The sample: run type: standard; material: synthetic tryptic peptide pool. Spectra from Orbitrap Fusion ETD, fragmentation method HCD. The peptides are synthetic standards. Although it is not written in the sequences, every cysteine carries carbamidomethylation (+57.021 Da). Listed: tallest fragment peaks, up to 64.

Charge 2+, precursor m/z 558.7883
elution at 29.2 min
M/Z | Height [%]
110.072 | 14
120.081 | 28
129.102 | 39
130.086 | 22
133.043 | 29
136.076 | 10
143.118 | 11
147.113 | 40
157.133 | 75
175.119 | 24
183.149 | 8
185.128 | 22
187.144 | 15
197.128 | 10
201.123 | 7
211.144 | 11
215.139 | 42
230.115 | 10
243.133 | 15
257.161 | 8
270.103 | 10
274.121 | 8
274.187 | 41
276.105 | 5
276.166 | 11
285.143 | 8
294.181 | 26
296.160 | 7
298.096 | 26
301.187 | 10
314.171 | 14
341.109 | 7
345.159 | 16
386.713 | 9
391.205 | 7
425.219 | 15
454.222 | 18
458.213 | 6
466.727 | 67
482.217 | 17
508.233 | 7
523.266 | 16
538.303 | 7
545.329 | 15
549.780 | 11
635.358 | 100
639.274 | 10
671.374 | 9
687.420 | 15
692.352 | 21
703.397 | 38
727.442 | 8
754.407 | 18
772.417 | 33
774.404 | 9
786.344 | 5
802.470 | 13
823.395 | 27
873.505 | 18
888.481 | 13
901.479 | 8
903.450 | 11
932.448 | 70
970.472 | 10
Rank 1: AICHPLMFK (confidence 99%)
Modifications: only the fixed ones
Monoisotopic mass: 1115.5620 Da
Error: +0.0 ppm
Bond coverage: 8 of 8
Neutral mass: 1115.562 Da
Cleavage: one end was not made by the enzyme
Residues whose order the peaks leave open: none
Peak labels: immonium H = 110.072, immonium F = 120.081, y1-H2O+ = 129.102, y1-NH3+ = 130.086, immonium C(cam) = 133.043, y1+ = 147.113, a2+ = 157.133, int(PL-CO) = 183.149, b2+ = 185.128, int(PL) = 211.144, int(CH-CO) = 270.103, int(IC) = 274.121, y2-H2O+ = 276.166, y2+ = 294.181, int(CH) = 298.096, b3+ = 345.159, y6++ = 386.713, y3+ = 425.219, a4+ = 454.222, y7-NH3++ = 458.213, y7++ = 466.727, b4+ = 482.217, int(ICHP) = 508.233, y8++ = 523.266, y4+ = 538.303, p-H2O++ = 549.780, y5+ = 635.358, b6+ = 692.352, y6+ = 772.417, b7+ = 823.395, y7+ = 932.448, b8+ = 970.472